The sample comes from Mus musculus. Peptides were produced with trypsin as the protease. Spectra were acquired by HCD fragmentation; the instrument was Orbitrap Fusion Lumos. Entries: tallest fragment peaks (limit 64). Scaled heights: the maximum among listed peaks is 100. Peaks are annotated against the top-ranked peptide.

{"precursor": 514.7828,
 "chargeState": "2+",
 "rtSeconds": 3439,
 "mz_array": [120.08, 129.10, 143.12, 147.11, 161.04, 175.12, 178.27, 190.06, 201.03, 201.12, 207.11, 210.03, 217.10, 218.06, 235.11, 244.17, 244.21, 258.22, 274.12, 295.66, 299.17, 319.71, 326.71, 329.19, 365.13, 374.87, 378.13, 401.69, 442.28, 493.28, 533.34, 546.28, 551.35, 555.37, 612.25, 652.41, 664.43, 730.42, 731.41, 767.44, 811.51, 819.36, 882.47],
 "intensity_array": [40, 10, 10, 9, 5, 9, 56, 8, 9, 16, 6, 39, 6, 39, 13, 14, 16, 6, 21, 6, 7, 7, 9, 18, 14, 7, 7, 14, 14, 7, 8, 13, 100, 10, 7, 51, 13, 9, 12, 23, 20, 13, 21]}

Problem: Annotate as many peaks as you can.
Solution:
551.35 y(5)+
120.08 Imm-F
218.06 b(2)+
811.51 y(7)+
244.17 y(2)+
365.13 b(3)+
664.43 y(6)+
129.10 y(1)-H2O+
147.11 y(1)+
190.06 a(2)+

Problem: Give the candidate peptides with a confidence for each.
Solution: GC[Carbamidomethyl]FLPPLPK
Reliability: 99%
Likely co-fragmented peptide: FDDPLLGPR, 2+, precursor 515.27. Ions: y(1)+ 175.12, y(3)+ 329.19, b(3)+ 378.13, y(4)+ 442.28, y(6)+ 652.41, y(7)+ 767.44, y(8)+ 882.47